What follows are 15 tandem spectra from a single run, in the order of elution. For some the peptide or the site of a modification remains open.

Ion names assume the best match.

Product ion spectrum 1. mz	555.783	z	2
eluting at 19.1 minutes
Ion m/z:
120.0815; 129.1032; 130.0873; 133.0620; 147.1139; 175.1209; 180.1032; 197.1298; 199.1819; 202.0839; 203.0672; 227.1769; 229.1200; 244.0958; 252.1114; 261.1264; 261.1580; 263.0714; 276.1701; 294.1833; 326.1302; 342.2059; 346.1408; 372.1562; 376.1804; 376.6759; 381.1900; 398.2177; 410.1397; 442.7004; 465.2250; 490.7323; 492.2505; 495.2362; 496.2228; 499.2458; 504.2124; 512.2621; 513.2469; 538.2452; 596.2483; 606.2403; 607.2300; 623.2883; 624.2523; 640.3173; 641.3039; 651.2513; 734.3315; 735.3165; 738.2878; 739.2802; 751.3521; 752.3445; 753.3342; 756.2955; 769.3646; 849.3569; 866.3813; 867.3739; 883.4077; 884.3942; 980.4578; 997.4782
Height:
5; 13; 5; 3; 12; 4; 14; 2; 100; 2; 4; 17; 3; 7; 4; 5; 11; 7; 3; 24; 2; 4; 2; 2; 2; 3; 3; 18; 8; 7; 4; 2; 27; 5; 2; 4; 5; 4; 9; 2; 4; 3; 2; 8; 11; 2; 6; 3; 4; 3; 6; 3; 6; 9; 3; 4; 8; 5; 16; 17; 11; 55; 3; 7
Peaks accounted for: 199.1819 is a_2 | 884.3942 is y_7 | 398.2177 is y_3 | 867.3739 is y_7-NH3 | 227.1769 is b_2 | 866.3813 is y_7-H2O | 129.1032 is y_1-H2O | 147.1139 is y_1 | 261.1580 is y_2 | 513.2469 is y_4 | 752.3445 is y_6-NH3 | 769.3646 is y_6 | 997.4782 is y_8 | 244.0958 is internal-DQ | 442.7004 is y_7²⁺ | 641.3039 is y_5 | 495.2362 is y_4-H2O | 130.0873 is y_1-NH3 | 499.2458 is y_8²⁺ | 252.1114 is internal-HN | 342.2059 is b_3 | 376.6759 is y_6-NH3²⁺ | 229.1200 is internal-ID | 980.4578 is y_8-NH3 | 381.1900 is y_3-NH3 | 490.7323 is y_8-NH3²⁺ | 372.1562 is internal-DQQ | 496.2228 is y_4-NH3
Likeliest peptide: LIDQQN(+0.98)HNK (high, 85%); LIDQQ(+0.98)NHNK (very low, 15%)
The fragments leave the site open.

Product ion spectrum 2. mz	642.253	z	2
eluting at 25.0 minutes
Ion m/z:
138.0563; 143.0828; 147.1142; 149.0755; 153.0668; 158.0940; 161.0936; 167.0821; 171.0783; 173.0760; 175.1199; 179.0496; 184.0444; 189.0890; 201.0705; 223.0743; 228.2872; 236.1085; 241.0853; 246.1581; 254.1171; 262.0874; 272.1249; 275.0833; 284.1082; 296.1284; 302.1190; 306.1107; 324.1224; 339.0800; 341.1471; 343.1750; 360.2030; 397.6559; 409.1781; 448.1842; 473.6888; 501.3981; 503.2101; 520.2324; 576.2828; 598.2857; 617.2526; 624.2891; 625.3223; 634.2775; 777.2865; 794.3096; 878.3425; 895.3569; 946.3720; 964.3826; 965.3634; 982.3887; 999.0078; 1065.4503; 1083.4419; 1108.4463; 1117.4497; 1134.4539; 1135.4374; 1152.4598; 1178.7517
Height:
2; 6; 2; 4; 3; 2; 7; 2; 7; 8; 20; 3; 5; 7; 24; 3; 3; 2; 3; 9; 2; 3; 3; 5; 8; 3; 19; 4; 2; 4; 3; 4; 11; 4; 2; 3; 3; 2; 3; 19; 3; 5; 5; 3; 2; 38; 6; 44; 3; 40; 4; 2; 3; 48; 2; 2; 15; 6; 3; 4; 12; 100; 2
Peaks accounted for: 1152.4598 is y_10 | 982.3887 is y_8 | 794.3096 is y_6 | 895.3569 is y_7 | 634.2775 is y_5 | 201.0705 is b_2 | 175.1199 is y_1 | 520.2324 is y_4 | 302.1190 is b_3 | 1083.4419 is y_9 | 1135.4374 is y_10-NH3 | 360.2030 is y_3 | 246.1581 is y_2 | 284.1082 is b_3-H2O | 173.0760 is a_2 | 171.0783 is internal-S(-18.01)T | 161.0936 is internal-TS-CO | 189.0890 is internal-TS | 143.0828 is internal-S(-18.01)T-CO | 777.2865 is y_6-NH3 | 617.2526 is y_5-NH3 | 275.0833 is internal-C(+57.02)N | 1134.4539 is y_10-H2O | 397.6559 is y_6²⁺ | 343.1750 is y_3-NH3 | 448.1842 is y_7²⁺ | 503.2101 is y_4-NH3 | 262.0874 is internal-TC(+57.02) | 153.0668 is internal-S(-18.01)T-H2O | 965.3634 is y_8-NH3 | 964.3826 is y_8-H2O | 158.0940 is y_1-NH3
Likeliest peptide: MS(-18.01)TSTC(+57.02)NC(+57.02)NAR (high, 90%)

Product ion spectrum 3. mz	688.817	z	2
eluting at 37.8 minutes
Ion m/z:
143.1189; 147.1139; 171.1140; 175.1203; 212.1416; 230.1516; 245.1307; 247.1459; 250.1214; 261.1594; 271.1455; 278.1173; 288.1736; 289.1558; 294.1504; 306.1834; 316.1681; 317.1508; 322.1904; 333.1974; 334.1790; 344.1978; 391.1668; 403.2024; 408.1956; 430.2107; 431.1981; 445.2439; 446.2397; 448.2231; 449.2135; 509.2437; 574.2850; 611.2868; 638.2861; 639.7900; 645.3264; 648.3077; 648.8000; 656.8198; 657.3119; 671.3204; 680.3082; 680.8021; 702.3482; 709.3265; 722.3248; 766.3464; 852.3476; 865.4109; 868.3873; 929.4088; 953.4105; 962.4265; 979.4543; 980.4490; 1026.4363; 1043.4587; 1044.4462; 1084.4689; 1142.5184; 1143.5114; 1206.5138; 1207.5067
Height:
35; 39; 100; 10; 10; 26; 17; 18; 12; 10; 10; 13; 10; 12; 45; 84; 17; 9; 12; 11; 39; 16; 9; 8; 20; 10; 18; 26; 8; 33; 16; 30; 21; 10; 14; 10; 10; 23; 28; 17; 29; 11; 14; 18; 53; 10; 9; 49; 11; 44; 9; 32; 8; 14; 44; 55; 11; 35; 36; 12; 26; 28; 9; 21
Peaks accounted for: 171.1140 is b_1 | 306.1834 is a_2 | 702.3482 is y_7-CH4SO | 766.3464 is y_7 | 294.1504 is y_2 | 865.4109 is y_8-CH4SO | 979.4543 is y_9-CH4SO | 334.1790 is b_2 | 147.1139 is y_1 | 143.1189 is a_1 | 1043.4587 is y_9 | 448.2231 is b_3 | 929.4088 is y_8 | 509.2437 is y_4 | 445.2439 is y_4-CH4SO | 230.1516 is y_2-CH4SO | 1142.5184 is y_10-CH4SO | 574.2850 is y_5-CH4SO | 408.1956 is y_3 | 431.1981 is b_3-NH3 | 656.8198 is p-CH4SO²⁺ | 316.1681 is b_2-H2O | 344.1978 is y_3-CH4SO | 638.2861 is y_5 | 680.3082 is p-NH3²⁺ | 278.1173 is internal-YN | 250.1214 is internal-YN-CO | 1026.4363 is y_9-NH3 | 611.2868 is b_4 | 645.3264 is y_6-CH4SO | 709.3265 is y_6 | 430.2107 is b_3-H2O | 1206.5138 is y_10 | 391.1668 is y_3-NH3 | 722.3248 is b_6-NH3 | 317.1508 is b_2-NH3 | 868.3873 is b_7
Likeliest peptide: (+42.01)-KYNYGAETNM(+15.99)K (high, 90%)

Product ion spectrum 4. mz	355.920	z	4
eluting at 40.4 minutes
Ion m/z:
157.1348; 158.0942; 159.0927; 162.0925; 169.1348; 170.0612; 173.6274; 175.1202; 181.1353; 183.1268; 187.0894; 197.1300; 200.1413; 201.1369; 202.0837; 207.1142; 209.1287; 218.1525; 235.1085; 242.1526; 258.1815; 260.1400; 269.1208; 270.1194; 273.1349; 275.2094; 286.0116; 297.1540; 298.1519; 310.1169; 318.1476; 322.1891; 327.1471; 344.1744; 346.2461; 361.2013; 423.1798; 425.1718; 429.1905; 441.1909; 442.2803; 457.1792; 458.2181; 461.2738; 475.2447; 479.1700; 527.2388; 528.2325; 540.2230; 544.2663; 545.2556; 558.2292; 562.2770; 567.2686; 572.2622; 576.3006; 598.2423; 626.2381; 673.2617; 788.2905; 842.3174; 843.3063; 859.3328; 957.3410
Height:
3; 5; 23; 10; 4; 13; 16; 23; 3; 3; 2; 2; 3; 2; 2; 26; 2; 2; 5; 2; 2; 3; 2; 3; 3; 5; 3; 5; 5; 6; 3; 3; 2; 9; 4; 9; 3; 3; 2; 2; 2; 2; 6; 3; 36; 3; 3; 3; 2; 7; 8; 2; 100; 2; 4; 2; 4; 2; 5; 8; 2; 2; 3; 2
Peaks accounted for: 159.0927 is W immonium | 173.6274 is y_3²⁺ | 275.2094 is y_2 | 346.2461 is y_3 | 260.1400 is a_2 | 461.2738 is y_4 | 423.1798 is b_6²⁺ | 258.1815 is y_2-NH3 | 567.2686 is y_9²⁺ | 576.3006 is y_5
Likeliest peptide: TWDH(+57.02)FTDDAKK (low, 40%); (+57.02)-TWDHFTDDAKK (very low, 15%); TWD(+57.02)HFTDDAKK (very low, 5%); another sequence or form (low, 40%)
The fragments leave the site open.

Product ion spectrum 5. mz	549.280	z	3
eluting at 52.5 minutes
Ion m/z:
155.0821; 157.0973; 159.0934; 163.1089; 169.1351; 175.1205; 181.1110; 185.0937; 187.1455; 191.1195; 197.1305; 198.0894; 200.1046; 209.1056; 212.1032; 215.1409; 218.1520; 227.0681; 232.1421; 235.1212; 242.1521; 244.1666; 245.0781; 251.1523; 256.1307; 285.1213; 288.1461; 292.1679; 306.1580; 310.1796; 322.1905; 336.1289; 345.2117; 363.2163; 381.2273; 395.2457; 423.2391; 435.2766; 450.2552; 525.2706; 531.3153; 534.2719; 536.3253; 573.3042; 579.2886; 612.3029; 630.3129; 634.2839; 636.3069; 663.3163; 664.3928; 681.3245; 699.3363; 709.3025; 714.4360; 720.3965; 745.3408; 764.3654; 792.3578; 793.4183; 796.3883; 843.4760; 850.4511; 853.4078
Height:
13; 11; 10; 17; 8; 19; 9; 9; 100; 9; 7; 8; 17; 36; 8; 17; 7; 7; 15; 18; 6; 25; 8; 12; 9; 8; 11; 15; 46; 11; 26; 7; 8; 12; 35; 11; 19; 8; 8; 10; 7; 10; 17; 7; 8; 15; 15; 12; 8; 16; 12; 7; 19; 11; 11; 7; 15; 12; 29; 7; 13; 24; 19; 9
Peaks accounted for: -
Likeliest peptide: no peptide assigned

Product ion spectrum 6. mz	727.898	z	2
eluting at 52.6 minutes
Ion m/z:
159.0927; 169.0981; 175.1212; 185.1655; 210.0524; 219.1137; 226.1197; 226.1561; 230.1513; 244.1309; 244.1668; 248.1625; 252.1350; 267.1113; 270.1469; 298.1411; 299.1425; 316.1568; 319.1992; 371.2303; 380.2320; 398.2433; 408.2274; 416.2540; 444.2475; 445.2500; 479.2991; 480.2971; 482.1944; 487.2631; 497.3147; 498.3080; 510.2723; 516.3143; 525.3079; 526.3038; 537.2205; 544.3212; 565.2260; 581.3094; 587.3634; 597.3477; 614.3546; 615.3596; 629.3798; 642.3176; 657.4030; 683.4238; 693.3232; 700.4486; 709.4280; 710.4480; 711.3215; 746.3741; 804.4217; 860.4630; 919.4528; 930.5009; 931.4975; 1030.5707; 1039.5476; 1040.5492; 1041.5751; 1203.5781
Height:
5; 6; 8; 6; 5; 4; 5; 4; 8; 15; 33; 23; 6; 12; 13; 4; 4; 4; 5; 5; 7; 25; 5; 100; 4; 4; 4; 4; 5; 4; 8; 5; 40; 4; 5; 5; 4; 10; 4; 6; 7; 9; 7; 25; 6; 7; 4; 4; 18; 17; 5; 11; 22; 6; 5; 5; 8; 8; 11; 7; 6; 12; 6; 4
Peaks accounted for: 416.2540 is y_4 | 398.2433 is y_4-H2O | 248.1625 is y_2 | 244.1309 is b_2 | 270.1469 is internal-PAT | 230.1513 is y_2-H2O | 930.5009 is y_9 | 497.3147 is a_5 | 642.3176 is y_6-NH3 | 1039.5476 is b_10 | 746.3741 is y_7 | 252.1350 is internal-PAT-H2O | 709.4280 is b_7 | 408.2274 is b_4-H2O | 319.1992 is y_3 | 371.2303 is internal-VAIS | 226.1197 is b_2-H2O | 525.3079 is b_5 | 298.1411 is internal-DS(-18.01)L
Likeliest peptide: KDS(-18.01)LVAISQDPATK (very low, 30%); KD(-18.01)SLVAISQDPATK (very low, 5%); another sequence or form (moderate, 65%)
The fragments leave the site open.

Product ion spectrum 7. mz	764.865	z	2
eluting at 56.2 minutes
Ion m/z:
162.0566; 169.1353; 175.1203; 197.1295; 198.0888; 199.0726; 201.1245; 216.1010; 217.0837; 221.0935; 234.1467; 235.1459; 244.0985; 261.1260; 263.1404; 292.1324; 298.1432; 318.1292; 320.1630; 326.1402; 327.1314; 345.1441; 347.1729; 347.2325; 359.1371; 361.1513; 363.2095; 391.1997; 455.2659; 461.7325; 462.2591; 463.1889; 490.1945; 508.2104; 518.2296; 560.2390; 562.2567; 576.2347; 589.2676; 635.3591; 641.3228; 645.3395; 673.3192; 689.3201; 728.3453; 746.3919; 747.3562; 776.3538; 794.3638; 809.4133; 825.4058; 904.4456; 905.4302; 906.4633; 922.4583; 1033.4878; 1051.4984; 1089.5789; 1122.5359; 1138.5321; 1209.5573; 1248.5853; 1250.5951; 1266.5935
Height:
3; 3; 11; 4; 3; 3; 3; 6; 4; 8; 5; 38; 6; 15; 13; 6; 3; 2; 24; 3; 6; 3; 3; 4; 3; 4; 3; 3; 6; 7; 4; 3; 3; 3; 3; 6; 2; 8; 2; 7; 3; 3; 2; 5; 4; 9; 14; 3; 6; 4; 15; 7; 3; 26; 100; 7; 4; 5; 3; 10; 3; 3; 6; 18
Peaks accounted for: -
Likeliest peptide: no confident match

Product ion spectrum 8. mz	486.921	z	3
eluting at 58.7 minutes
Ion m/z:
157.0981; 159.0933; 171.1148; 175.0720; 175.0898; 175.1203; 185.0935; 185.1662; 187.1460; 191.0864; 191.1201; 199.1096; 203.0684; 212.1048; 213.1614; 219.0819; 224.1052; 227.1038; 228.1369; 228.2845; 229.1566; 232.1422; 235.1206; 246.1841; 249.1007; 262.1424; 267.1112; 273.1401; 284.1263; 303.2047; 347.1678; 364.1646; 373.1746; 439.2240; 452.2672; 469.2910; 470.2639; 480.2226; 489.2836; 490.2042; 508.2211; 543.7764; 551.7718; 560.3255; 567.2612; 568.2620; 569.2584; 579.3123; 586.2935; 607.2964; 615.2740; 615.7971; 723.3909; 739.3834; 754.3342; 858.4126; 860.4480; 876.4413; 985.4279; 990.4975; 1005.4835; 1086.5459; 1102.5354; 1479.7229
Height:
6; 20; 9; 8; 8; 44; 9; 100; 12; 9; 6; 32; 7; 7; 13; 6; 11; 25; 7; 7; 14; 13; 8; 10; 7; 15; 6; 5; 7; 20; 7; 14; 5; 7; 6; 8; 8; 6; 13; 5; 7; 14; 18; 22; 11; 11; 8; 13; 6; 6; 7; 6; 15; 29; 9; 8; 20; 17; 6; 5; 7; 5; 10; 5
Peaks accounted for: 185.1662 is a_2 | 560.3255 is y_5 | 159.0933 is W immonium | 303.2047 is y_3 | 551.7718 is y_9²⁺ | 876.4413 is y_7 | 723.3909 is y_6 | 229.1566 is y_2-NH3 | 489.2836 is y_4 | 213.1614 is b_2 | 246.1841 is y_2 | 1102.5354 is y_9 | 1005.4835 is y_8 | 615.2740 is y_11-NH3²⁺ | 607.2964 is b_11²⁺ | 586.2935 is y_10-H2O²⁺
Likeliest peptide: VIGSPEH(+15.99)YAWGVK (moderate, 65%); another sequence or form (very low, 35%)

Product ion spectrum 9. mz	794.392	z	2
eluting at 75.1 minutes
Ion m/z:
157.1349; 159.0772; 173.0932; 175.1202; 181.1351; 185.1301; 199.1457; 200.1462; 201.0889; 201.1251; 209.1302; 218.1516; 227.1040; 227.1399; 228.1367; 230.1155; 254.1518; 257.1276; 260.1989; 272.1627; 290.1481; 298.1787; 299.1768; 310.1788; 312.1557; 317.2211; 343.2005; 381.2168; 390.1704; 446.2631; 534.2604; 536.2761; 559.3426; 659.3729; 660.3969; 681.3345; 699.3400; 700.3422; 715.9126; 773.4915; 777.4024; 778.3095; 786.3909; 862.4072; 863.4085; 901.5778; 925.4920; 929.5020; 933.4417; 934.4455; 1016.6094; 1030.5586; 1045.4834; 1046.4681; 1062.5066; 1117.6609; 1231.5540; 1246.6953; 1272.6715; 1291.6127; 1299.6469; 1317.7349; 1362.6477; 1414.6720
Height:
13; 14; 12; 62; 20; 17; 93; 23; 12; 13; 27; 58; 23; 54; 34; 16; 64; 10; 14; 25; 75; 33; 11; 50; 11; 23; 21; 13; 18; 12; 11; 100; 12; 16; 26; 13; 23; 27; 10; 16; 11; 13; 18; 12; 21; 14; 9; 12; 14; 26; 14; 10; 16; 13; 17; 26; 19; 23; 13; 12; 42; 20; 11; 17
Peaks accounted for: 536.2761 is y_4 | 199.1457 is a_2 | 227.1399 is b_2 | 310.1788 is y_2 | 298.1787 is b_3 | 209.1302 is b_2-H2O | 699.3400 is y_5 | 390.1704 is internal-YPE | 933.4417 is y_7 | 381.2168 is b_4-H2O | 681.3345 is y_11²⁺ | 862.4072 is y_6
Likeliest peptide: (+42.01)-ALATQQAYYPEYK (high, 85%); another sequence or form (very low, 15%)

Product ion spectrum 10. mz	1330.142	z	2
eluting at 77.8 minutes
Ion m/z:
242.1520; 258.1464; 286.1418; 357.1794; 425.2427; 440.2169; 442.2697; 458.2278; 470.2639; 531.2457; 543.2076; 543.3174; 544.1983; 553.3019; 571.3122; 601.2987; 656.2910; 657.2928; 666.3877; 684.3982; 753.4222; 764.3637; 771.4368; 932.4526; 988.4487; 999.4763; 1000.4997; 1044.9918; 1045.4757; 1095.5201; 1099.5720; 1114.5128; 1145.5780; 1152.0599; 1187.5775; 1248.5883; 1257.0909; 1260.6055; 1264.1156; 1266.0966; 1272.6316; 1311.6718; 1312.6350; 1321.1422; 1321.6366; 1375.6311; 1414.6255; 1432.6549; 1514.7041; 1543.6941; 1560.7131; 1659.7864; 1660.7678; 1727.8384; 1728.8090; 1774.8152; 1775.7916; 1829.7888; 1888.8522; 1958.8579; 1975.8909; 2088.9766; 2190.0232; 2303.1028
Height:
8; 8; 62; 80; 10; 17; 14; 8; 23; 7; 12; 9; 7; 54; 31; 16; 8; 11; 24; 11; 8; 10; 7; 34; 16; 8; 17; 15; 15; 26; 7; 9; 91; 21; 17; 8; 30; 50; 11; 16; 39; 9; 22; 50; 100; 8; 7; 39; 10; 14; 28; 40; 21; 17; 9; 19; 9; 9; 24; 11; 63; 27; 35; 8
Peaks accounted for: -
Likeliest peptide: no reliable match

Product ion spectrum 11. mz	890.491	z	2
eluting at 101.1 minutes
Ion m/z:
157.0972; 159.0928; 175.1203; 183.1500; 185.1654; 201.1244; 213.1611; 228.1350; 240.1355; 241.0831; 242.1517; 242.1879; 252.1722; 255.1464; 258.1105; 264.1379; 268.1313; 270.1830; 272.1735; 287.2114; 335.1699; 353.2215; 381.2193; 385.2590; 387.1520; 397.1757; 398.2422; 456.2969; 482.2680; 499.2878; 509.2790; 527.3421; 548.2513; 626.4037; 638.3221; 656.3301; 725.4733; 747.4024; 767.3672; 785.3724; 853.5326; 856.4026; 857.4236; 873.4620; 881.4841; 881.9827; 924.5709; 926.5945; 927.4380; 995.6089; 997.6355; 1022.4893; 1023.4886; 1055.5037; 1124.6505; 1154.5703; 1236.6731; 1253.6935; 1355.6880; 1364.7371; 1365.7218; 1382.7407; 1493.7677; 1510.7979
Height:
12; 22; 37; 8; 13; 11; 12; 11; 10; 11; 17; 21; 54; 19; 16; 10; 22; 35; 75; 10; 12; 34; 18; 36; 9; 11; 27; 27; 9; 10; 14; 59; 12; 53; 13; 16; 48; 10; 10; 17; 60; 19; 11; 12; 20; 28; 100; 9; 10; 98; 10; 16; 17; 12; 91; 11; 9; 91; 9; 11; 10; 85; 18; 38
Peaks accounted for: 924.5709 is y_9 | 995.6089 is y_10 | 1253.6935 is y_12 | 1124.6505 is y_11 | 1382.7407 is y_13 | 272.1735 is y_2 | 853.5326 is y_8 | 252.1722 is b_2-H2O | 626.4037 is y_6 | 725.4733 is y_7 | 1510.7979 is y_14 | 175.1203 is y_1 | 385.2590 is y_3 | 270.1830 is b_2 | 353.2215 is internal-AALP | 881.9827 is p-NH3²⁺ | 456.2969 is y_4 | 398.2422 is b_3 | 242.1879 is a_2 | 881.4841 is p-H2O²⁺ | 255.1464 is y_2-NH3 | 381.2193 is b_3-NH3 | 1493.7677 is y_14-NH3 | 242.1517 is internal-IQ | 785.3724 is b_6 | 656.3301 is b_5 | 258.1105 is internal-QE | 509.2790 is b_4-H2O | 638.3221 is b_5-H2O | 157.0972 is b_1 | 1055.5037 is b_9 | 228.1350 is internal-QV | 1154.5703 is b_10 | 1364.7371 is y_13-H2O | 1365.7218 is y_13-NH3 | 767.3672 is b_6-H2O | 387.1520 is internal-QEE | 1236.6731 is y_12-NH3
Likeliest peptide: (+27.99)-KIQEEEAAQVVAALPR (high, 90%)

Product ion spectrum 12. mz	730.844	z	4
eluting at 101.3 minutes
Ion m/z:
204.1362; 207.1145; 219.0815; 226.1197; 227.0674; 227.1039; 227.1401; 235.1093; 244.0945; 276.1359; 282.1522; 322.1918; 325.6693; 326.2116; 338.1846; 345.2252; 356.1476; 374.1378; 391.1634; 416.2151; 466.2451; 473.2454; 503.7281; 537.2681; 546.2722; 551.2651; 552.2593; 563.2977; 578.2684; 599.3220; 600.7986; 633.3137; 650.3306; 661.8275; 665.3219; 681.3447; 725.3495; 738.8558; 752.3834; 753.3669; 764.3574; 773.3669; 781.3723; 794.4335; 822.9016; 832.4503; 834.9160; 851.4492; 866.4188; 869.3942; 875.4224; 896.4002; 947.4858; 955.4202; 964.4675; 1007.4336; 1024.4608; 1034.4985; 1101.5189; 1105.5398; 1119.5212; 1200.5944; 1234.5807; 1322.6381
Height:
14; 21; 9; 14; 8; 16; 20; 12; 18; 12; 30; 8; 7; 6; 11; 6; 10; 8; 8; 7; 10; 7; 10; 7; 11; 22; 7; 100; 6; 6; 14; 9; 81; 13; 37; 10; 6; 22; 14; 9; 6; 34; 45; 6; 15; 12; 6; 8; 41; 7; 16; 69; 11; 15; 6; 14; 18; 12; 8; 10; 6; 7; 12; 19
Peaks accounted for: 563.2977 is y_4 | 650.3306 is y_5 | 896.4002 is y_7 | 781.3723 is y_6 | 866.4188 is b_16-H2O²⁺ | 665.3219 is b_12²⁺ | 773.3669 is b_14-H2O²⁺ | 282.1522 is y_4²⁺ | 551.2651 is b_10²⁺ | 738.8558 is b_13²⁺ | 207.1145 is internal-FS-CO | 227.1401 is b_2 | 1024.4608 is y_8 | 244.0945 is internal-QD | 875.4224 is b_16²⁺ | 822.9016 is b_15-H2O²⁺ | 600.7986 is b_11²⁺ | 1007.4336 is y_8-NH3 | 752.3834 is b_7 | 226.1197 is internal-PQ | 235.1093 is internal-FS | 276.1359 is internal-FQ | 546.2722 is y_4-NH3 | 338.1846 is y_2 | 681.3447 is b_6 | 503.7281 is y_8-H2O²⁺ | 466.2451 is y_3 | 219.0815 is internal-M(+15.99)A | 391.1634 is internal-FQD | 1101.5189 is b_10 | 416.2151 is b_8-H2O²⁺ | 1200.5944 is b_11 | 473.2454 is b_4 | 325.6693 is y_5²⁺ | 964.4675 is b_9 | 326.2116 is b_3
Likeliest peptide: (+42.01)-AIVM(+15.99)AHAPDHVEFSVSFQDMSPQYR (high, 85%); another sequence or form (very low, 15%)

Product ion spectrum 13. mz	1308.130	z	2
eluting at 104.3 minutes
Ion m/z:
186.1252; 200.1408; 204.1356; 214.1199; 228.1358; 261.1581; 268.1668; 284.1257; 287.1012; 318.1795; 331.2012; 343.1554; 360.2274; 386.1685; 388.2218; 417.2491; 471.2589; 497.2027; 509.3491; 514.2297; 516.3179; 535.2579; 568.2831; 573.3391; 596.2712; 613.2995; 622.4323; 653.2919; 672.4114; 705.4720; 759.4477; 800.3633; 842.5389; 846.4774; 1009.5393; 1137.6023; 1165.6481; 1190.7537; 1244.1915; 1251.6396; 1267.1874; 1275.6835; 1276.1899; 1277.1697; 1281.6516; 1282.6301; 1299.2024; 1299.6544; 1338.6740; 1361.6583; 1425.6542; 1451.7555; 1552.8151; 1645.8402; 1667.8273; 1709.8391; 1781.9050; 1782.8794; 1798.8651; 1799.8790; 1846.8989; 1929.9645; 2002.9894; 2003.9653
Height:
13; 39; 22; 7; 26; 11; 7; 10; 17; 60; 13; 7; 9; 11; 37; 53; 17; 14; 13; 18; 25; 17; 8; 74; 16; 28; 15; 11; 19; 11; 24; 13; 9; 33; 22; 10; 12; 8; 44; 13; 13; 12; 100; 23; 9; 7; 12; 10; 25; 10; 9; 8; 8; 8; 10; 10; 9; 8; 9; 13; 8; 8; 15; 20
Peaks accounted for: -
Likeliest peptide: not identified

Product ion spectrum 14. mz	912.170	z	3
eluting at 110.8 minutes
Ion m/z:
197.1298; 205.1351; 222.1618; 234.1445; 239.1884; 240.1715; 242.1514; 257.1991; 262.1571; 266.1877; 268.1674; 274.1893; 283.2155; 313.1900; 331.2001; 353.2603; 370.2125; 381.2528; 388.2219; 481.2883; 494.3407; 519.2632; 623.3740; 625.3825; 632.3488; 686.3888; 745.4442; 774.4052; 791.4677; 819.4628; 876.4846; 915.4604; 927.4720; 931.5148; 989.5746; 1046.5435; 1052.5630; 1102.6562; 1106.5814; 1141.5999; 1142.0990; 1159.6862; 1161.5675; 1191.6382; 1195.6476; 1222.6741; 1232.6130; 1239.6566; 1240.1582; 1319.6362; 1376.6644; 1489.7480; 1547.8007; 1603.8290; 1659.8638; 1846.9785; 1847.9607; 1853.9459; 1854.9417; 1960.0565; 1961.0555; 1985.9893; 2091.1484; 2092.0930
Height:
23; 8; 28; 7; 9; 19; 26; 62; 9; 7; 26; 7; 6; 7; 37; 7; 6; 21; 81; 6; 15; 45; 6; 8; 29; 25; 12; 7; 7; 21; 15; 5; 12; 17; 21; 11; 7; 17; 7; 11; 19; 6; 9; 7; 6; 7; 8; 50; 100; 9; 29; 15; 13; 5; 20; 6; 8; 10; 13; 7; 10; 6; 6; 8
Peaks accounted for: 1240.1582 is y_23²⁺+i | 388.2219 is y_4 | 257.1991 is b_2 | 1239.6566 is y_23²⁺ | 519.2632 is y_5 | 331.2001 is y_3 | 1376.6644 is y_13 | 632.3488 is y_6 | 268.1674 is internal-PVA | 197.1298 is internal-PV | 381.2528 is internal-PVAL | 1659.8638 is y_16 | 1142.0990 is y_21²⁺+i | 240.1715 is b_2-NH3 | 931.5148 is y_8 | 1489.7480 is y_14 | 494.3407 is internal-PVALL | 1854.9417 is y_17+i | 927.4720 is y_17²⁺ | 1141.5999 is y_21²⁺ | 1046.5435 is y_9 | 1853.9459 is y_17 | 1161.5675 is y_10 | 1319.6362 is y_12 | 239.1884 is b_2-H2O | 1232.6130 is y_11 | 625.3825 is internal-PVALLM | 234.1445 is y_2 | 313.1900 is y_3-H2O | 370.2125 is y_4-H2O
Likeliest peptide: KKPVALLMH(+57.02)GLLGSADDWLLMGPSK (moderate, 75%); another sequence or form (very low, 25%)

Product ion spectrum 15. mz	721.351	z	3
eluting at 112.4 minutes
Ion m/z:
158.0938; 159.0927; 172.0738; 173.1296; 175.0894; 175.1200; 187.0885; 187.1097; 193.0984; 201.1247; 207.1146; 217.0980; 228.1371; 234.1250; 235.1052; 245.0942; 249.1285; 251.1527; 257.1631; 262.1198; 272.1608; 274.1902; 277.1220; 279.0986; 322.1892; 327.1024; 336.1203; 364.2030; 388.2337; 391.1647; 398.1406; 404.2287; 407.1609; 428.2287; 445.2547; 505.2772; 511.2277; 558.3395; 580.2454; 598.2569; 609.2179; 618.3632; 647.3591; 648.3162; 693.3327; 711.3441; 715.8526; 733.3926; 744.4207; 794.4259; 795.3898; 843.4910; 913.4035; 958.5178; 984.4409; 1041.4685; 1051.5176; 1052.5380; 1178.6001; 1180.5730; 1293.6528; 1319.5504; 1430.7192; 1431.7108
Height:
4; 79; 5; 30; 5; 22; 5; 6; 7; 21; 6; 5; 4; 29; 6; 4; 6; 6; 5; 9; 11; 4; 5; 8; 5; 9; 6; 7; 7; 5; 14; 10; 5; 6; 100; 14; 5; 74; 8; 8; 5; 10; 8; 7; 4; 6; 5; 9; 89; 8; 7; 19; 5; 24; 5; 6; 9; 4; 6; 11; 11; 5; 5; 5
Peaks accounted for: 445.2547 is y_4 | 744.4207 is y_6 | 159.0927 is W immonium | 558.3395 is y_5 | 173.1296 is a_2 | 958.5178 is y_8 | 175.1200 is y_1 | 201.1247 is b_2 | 843.4910 is y_7 | 398.1406 is internal-AYM(+31.99) | 272.1608 is b_3 | 327.1024 is internal-YM(+31.99) | 279.0986 is internal-YD | 580.2454 is b_5-H2O | 598.2569 is b_5 | 388.2337 is y_3 | 364.2030 is y_6-NH3²⁺ | 711.3441 is b_6 | 336.1203 is internal-GYD | 1178.6001 is y_10 | 1041.4685 is b_10 | 249.1285 is internal-M(+31.99)L-CO | 428.2287 is y_4-NH3 | 277.1220 is internal-M(+31.99)L | 913.4035 is b_8 | 984.4409 is b_9 | 172.0738 is internal-GN | 1319.5504 is b_12 | 257.1631 is y_2-NH3 | 511.2277 is internal-LAYM(+31.99) | 407.1609 is internal-DAGY | 693.3327 is b_6-H2O | 158.0938 is y_1-NH3 | 274.1902 is y_2
Likeliest peptide: SLAYM(+31.99)LSDAGYDVWLGNVR (high, 90%)

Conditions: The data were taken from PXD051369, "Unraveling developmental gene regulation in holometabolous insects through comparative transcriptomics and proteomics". Organism of origin: Bombyx mori. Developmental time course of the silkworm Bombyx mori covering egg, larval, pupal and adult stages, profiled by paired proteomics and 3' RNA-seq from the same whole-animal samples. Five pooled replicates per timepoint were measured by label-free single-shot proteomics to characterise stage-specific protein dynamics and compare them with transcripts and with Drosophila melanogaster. Recorded for this sample: material: whole animal; time: egg, freshly laid (white); stage: egg. Peptides were produced with trypsin as the protease. MS instrument: Orbitrap Exploris 480 | fragmentation: HCD.